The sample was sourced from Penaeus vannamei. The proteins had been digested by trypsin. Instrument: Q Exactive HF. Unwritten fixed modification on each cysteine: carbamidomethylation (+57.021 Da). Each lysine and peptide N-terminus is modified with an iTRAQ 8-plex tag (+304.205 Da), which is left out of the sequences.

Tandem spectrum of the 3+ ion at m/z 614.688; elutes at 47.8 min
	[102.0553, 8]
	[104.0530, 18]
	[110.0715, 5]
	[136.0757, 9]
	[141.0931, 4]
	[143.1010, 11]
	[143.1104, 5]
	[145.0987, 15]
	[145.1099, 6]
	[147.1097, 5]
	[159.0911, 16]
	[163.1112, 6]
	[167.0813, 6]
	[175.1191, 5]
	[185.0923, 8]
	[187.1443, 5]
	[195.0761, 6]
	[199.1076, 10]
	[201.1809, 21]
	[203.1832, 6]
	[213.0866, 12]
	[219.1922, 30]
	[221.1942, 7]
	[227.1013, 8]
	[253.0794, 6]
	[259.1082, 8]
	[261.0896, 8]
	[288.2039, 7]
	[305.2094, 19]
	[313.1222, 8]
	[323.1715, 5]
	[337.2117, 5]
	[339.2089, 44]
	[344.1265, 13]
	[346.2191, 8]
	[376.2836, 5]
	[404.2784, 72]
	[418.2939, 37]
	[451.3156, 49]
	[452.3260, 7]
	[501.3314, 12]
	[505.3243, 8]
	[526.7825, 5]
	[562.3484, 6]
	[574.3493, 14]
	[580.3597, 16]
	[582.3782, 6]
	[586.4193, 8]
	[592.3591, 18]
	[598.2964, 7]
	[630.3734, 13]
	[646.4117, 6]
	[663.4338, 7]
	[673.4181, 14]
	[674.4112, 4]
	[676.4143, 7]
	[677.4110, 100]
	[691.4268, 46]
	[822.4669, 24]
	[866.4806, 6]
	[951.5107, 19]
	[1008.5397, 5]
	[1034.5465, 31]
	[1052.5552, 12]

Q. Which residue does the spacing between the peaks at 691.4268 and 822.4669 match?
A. The observed gap, 131.0401, agrees with the residue mass of methionine (M), 131.0405.

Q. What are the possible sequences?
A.
1) LSSVMETLPEK	secure, 99%

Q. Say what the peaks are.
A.
102.0553 Imm-E
104.0530 Imm-M
199.1076 int. PE-CO
227.1013 int. PE
261.0896 int. ME
305.2094 tag ion
339.2089 y3²⁺
418.2939 b1
451.3156 y1
505.3243 b2
562.3484 y2-H2O
574.3493 b3-H2O
580.3597 y2
592.3591 b3
663.4338 a4
673.4181 b4-H2O
677.4110 y3
691.4268 b4
822.4669 b5
951.5107 b6
1034.5465 b7-H2O
1052.5552 b7

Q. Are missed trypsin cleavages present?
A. Zero missed sites.